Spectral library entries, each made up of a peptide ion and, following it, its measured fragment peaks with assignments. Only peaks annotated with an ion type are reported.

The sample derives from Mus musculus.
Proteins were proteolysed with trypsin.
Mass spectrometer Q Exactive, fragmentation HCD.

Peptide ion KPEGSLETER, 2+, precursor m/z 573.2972
84.08 100 Imm-K-17
86.10 10 Imm-L/I
101.11 9 a1
175.12 18 y1
226.16 7 b2
337.19 5 b3-18
405.21 6 y3
509.25 23 y9(2+)
564.29 17 precursor-18(2+)
791.38 26 y7
920.43 16 y8
1017.49 36 y9
Certainty: 99%

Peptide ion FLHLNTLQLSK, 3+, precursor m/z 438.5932
101.07 10 Imm-Q
110.07 30 Imm-H
120.08 100 Imm-F
129.10 48 y1-18
130.09 23 y1-17
147.11 29 y1
216.13 5 y2-18
233.16 20 a2
234.15 38 y2
347.23 19 y3
398.22 20 b3
457.28 20 y4-18
458.26 42 y4-17
475.29 22 y4
588.37 7 y5
625.35 7 b5
708.38 9 b6-18
726.39 18 b6
Certainty: 99%

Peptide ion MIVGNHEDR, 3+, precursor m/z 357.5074
84.04 8 Imm-E-18
86.10 100 Imm-L/I
87.06 9 Imm-N
88.04 14 Imm-D
102.06 5 Imm-E
104.05 50 Imm-M
110.07 31 Imm-H
112.09 6 Imm-R-17
129.10 20 internal VG-28
157.10 4 internal VG
158.09 6 y1-17
175.12 48 y1
217.14 52 a2
278.63 16 y4(2+)
290.15 13 y2
327.13 4 y5-17(2+)
335.65 6 y5(2+)
355.65 12 y6-17(2+)
364.16 17 y6(2+)
405.18 5 y7-17(2+)
413.69 25 y7(2+)
419.19 15 y3
556.25 11 y4
670.29 5 y5
710.28 5 y6-17
727.31 24 y6
Certainty: 99%